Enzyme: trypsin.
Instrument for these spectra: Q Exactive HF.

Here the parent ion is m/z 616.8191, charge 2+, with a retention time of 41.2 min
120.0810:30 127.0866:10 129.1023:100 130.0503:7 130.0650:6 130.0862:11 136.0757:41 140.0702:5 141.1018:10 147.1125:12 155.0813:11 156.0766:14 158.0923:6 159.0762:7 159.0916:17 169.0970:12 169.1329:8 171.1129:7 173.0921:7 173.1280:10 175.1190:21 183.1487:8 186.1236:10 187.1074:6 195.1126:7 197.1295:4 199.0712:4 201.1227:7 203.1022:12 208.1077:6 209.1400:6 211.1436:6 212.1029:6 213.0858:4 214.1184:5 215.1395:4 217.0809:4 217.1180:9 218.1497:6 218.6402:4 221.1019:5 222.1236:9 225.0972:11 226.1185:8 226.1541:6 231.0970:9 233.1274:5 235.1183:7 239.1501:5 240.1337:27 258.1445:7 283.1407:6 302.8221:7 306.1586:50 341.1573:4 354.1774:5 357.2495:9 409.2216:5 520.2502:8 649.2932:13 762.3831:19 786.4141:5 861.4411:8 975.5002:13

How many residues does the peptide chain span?
Length: 10 residues.

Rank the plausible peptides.
* EKNVLEVDMR, confident

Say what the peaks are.
- y1, 175.1190
- y2, 306.1586
- y4, 520.2502
- y5, 649.2932
- y6, 762.3831
- y7, 861.4411
- y8, 975.5002
- b2, 258.1445
- y1-17, 158.0923
- b2-18, 240.1337
- b3-18, 354.1774

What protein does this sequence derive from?
Uncharacterized protein C16A3.08c (Aud_003385, A0A8E0QPE2, Aspergillus udagawae), residues 239 to 248; it is shared, with other genes numbering 4.

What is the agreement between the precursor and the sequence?
The calculated value is m/z 616.8188, and the resulting error is +0.5 ppm.

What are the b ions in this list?
b2.